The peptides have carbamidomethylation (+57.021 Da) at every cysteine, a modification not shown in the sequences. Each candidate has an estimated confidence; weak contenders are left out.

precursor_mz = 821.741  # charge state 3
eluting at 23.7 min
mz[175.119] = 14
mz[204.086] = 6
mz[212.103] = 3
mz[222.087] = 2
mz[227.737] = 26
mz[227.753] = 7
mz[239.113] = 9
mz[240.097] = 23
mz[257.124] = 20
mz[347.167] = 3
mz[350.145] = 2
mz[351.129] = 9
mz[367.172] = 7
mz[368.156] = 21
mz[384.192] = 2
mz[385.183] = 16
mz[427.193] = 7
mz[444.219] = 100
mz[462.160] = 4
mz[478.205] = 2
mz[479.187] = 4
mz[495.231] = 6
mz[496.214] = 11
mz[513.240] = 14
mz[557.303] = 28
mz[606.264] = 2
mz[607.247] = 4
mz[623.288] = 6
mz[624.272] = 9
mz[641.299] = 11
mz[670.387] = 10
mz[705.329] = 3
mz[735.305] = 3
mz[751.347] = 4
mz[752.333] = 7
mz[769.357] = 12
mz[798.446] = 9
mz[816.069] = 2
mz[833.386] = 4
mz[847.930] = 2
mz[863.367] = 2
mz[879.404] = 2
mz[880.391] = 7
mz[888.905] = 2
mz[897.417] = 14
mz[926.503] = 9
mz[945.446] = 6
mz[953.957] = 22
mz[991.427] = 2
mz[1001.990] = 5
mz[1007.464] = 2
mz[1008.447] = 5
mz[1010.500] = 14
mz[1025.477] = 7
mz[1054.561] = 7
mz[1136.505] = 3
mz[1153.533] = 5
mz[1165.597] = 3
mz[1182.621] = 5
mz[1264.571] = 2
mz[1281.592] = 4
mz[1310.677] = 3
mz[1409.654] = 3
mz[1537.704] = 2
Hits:
1. QQQQQQQQQQQQQQILPGDR, very high, 99%
Modified residues: none
Formula: C99H163N37O37
Theoretical neutral mass: 2462.2011 Da
Intensity explained: 76%
Backbone bonds with an ion: 17 of 19
Measured neutral mass: 2462.201 Da
Specificity: one end was not made by the enzyme
Fragment assignments: 175.119 is y1, 347.167 is y3, 444.219 is y4, 557.303 is y5, 670.387 is y6, 798.446 is y7, 926.503 is y8, 1054.561 is y9, 1182.621 is y10, 1310.677 is y11, 847.930 is y14++, 257.124 is b2, 385.183 is b3, 513.240 is b4, 641.299 is b5, 769.357 is b6, 897.417 is b7, 1025.477 is b8, 1153.533 is b9, 1281.592 is b10, 1409.654 is b11, 1537.704 is b12, 427.193 is y4-NH3, 1165.597 is y10-NH3, 239.113 is b2-H2O, 240.097 is b2-NH3, 367.172 is b3-H2O, 368.156 is b3-NH3, 495.231 is b4-H2O, 496.214 is b4-NH3, 623.288 is b5-H2O, 624.272 is b5-NH3, 751.347 is b6-H2O, 752.333 is b6-NH3, 879.404 is b7-H2O, 880.391 is b7-NH3, 1007.464 is b8-H2O, 1008.447 is b8-NH3, 1136.505 is b9-NH3, 1264.571 is b10-NH3, 816.069 is precursor-NH3+++

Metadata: The protease used was trypsin. Precursors were fragmented using HCD.